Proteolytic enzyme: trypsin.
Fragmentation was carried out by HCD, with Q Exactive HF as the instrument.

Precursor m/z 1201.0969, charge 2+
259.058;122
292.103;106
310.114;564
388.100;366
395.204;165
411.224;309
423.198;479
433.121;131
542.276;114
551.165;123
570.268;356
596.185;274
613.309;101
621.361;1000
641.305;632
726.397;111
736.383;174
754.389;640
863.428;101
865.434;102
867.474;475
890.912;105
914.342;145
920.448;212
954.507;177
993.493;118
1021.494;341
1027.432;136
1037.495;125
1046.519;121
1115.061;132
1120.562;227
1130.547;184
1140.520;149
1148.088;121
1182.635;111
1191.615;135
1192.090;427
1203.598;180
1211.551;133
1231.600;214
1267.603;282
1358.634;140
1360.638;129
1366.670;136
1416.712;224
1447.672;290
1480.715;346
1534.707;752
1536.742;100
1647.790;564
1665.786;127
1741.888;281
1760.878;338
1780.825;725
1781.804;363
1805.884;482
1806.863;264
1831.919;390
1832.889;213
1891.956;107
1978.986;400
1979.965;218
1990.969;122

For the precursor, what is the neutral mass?
Neutral mass = 2 × (m/z − 1.00728) = 2400.179 Da.

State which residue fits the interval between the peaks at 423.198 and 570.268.
Delta = 147.070; match: phenylalanine (F) (residue mass 147.068).

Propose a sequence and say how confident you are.
GDHLFALLSSETHQEDPITYK
Certainty: 0.99

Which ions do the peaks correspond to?
411.224,y3
621.361,y5
736.383,y6
865.434,y7
993.493,y8
1130.547,y9
1231.600,y10
1360.638,y11
1447.672,y12
1534.707,y13
1647.790,y14
1760.878,y15
1831.919,y16
1978.986,y17
1115.061,y19(2+)
310.114,b3
423.198,b4
570.268,b5
641.305,b6
754.389,b7
867.474,b8
954.507,b9
1536.742,b14
1665.786,b15
1780.825,b16
890.912,b16(2+)
1990.969,b18
292.103,b3-18
1037.495,b19-18(2+)
395.204,a4
542.276,a5
613.309,a6
726.397,a7
1192.090,precursor-18(2+)

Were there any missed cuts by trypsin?
Count: 0.

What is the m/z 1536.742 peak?
Ion: b14. m/z: 1536.742. Corresponds to the first 14 residues (GDHLFALLSSETHQ), charge 1+.